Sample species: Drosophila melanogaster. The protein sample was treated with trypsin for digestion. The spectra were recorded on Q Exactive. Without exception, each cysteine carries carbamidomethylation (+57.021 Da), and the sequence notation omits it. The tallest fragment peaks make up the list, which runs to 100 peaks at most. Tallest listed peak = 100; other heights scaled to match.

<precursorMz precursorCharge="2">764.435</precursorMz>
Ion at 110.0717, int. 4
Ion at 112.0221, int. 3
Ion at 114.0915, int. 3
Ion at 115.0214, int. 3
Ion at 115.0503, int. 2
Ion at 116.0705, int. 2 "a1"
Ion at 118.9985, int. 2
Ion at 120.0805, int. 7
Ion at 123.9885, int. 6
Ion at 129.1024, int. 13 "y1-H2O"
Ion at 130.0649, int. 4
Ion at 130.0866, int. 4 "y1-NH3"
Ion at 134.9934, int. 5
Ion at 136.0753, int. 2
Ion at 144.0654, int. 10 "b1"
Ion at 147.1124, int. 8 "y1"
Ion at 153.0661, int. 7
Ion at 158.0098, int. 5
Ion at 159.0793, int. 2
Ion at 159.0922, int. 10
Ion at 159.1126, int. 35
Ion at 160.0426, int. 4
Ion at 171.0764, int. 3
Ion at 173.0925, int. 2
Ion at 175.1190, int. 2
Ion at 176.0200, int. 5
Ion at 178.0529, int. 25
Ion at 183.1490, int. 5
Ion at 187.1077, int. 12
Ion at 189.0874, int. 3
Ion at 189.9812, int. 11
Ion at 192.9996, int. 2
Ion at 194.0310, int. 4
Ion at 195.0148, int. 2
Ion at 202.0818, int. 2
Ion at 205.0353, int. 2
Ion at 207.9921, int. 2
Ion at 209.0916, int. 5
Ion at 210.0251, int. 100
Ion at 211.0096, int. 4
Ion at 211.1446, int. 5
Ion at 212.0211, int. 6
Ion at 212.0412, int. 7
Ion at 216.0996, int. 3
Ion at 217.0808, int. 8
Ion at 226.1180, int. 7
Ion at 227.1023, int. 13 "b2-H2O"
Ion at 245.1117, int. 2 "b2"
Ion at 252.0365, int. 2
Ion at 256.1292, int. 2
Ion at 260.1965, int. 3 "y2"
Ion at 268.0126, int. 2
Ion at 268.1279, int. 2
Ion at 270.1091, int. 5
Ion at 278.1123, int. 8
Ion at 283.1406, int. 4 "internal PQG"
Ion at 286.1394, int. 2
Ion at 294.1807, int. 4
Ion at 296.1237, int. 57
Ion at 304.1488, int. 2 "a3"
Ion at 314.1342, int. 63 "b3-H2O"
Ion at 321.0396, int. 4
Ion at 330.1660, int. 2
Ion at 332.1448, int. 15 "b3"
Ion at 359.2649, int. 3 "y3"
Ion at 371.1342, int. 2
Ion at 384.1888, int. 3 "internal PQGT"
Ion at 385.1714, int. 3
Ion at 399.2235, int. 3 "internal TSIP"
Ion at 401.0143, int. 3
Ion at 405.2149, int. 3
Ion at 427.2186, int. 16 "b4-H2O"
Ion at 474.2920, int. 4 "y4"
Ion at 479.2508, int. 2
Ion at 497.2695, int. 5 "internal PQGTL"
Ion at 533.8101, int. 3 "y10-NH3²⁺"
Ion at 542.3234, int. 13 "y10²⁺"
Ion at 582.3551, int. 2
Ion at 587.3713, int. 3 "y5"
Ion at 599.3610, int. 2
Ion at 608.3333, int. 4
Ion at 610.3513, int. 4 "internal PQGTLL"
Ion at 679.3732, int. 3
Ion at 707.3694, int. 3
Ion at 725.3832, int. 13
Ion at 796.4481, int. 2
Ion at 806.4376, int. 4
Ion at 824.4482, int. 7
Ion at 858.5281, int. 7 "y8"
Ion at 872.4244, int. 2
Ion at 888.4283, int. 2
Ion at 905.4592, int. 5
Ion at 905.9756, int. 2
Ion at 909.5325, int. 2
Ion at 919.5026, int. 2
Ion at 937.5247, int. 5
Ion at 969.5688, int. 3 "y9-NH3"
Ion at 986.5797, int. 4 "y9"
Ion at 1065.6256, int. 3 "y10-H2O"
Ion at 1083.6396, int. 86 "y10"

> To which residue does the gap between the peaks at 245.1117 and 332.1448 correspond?
Gap of 87.0331 observed, consistent with residue mass 87.0320 for serine (S).

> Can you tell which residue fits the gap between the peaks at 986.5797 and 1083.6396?
The two peaks differ by 97.0599; this matches proline (P), residue mass 97.0528.

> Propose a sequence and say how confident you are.
1) (ac)-TTSIPQGTLLDVLK (confident, 99%)

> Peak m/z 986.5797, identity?
m/z 986.5797 is labelled y9, which refers to the last 9 residues (QGTLLDVLK), charge 1+.

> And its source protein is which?
Tropomyosin-1, isoforms 9A/A/B (Tm1, P06754), residues 88 to 101 (not unique: other genes encoding it, 1).

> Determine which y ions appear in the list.
y1, y2, y3, y4, y5, y8, y9 and y10.

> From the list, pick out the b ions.
b1, b2 and b3.